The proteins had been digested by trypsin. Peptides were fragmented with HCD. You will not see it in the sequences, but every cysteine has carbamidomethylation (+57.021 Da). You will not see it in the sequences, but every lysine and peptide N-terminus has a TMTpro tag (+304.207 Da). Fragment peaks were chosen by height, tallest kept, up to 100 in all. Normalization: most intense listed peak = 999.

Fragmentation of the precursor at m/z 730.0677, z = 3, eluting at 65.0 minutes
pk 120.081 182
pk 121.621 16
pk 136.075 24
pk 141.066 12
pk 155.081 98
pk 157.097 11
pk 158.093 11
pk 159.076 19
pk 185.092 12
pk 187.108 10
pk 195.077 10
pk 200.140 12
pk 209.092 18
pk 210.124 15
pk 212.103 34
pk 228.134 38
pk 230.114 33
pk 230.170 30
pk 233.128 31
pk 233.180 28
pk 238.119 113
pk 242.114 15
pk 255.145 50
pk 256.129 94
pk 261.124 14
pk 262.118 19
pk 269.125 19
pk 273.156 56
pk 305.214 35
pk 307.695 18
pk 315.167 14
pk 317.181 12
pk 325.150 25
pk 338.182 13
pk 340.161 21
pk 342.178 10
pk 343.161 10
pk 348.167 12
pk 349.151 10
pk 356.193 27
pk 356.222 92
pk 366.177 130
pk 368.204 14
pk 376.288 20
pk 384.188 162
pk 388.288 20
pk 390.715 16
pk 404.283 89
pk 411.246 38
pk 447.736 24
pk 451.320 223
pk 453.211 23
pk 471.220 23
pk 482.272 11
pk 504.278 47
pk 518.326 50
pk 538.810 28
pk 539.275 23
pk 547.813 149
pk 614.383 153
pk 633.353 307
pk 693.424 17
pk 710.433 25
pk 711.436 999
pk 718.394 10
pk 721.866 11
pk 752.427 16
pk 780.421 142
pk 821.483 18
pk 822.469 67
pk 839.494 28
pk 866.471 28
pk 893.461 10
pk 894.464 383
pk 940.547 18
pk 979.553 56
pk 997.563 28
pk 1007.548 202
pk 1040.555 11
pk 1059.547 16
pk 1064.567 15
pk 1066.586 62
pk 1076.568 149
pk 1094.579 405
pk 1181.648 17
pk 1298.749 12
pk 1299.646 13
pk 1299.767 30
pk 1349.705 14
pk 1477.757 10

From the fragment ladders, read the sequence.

The neutral mass calculated from the precursor m/z 730.0677 and charge 3+ is 2187.181 Da.

Reading from the C-terminal end, the y series starts at water plus a proton (19.018):
y1 451.320: +432.302 = K(+304.21)
y2 614.383: +163.063 = Y
y3 711.436: +97.053 = P
y4 839.494: +128.058 = Q
y5 940.547: +101.053 = T
y6 997.563: +57.016 = G
y8 1181.648: +184.085 = possibly P + S
What remains between the final y ion and the whole peptide (MH+)? 1006.54 = an unread stretch

Series: b; read from: N-terminus; start: a proton (1.007):
b1 404.283: +403.276 = V with the terminal +304.21
b2 518.326: +114.043 = N
b3 633.353: +115.027 = D
b4 780.421: +147.068 = F
b5 894.464: +114.043 = N
b6 1007.548: +113.084 = L/I
b7 1094.579: +87.031 = S
b(n) 1349.705: +255.126 = an unread stretch
b(n) 1477.757: +128.052 = Q
From the last b ion up to MH+ less water: 692.42 = an unread stretch

Joining the ladders at b 1094.579 and y 997.563: 97.05 = P

We match the spectrum to VNDFNLSPGTQPYK, calculated mass 2187.182 Da. Telling L from I takes more than these masses.

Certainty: 99%
Fragment matches: 451.320: y1, 614.383: y2, 307.695: y2 2+, 711.436: y3, 356.222: y3 2+, 839.494: y4, 940.547: y5, 997.563: y6, 547.813: y7 2+, 1181.648: y8, 404.283: b1, 518.326: b2, 633.353: b3, 780.421: b4, 894.464: b5, 1007.548: b6, 1094.579: b7, 1349.705: b10, 1477.757: b11, 693.424: y3-H2O, 821.483: y4-H2O, 822.469: y4-NH3, 979.553: y6-H2O, 538.810: y7-H2O 2+, 1076.568: b7-H2O, 376.288: a1, 752.427: a4, 866.471: a5, 1066.586: a7, 141.066: internal GT-H2O, 155.081: internal PG, 157.097: internal SP-CO, 159.076: internal GT, 185.092: internal SP, 200.140: internal NL-CO, 212.103: internal TQ-H2O, 228.134: internal NL, 230.114: internal TQ, 233.128: internal PY-CO, 238.119: internal PGT-H2O, 242.114: internal SPG, 256.129: internal PGT, 261.124: internal PY, 262.118: internal FN, 315.167: internal NLS, 343.161: internal SPGT, 384.188: internal PGTQ, 120.081: imm F, 136.075: imm Y, 305.214: intact tag